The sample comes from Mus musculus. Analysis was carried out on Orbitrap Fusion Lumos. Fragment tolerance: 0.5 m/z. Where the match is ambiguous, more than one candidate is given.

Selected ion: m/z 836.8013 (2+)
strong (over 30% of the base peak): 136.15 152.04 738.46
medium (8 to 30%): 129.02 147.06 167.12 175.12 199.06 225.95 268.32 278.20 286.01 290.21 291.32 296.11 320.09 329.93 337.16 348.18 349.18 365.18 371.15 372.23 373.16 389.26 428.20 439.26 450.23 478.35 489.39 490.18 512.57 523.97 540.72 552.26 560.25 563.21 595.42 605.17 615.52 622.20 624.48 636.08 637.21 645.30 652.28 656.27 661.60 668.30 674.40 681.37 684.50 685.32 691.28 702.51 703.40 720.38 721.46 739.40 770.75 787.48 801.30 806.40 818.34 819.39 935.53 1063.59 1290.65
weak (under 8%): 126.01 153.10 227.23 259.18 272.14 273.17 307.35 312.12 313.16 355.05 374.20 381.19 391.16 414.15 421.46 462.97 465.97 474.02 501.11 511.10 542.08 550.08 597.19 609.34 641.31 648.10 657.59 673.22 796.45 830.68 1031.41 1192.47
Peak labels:
175.12	y1
290.21	y2
563.21	y5
691.28	y6
806.40	y7
935.53	y8
1063.59	y9
1192.47	y10
645.30	y11²⁺
738.46	b6
272.14	y2-H2O
673.22	y6-H2O
674.40	y6-NH3
199.06	b2-H2O
720.38	b6-H2O
739.40	b6 M+1
Call: SES[+79.9663]PEQEDQGSEDR (70%); or S[+79.9663]ESPEQEDQGSEDR (30%)
Protein: Rho guanine nucleotide exchange factor 37 (Arhgef37, A1IGU4)
Organism: Mus musculus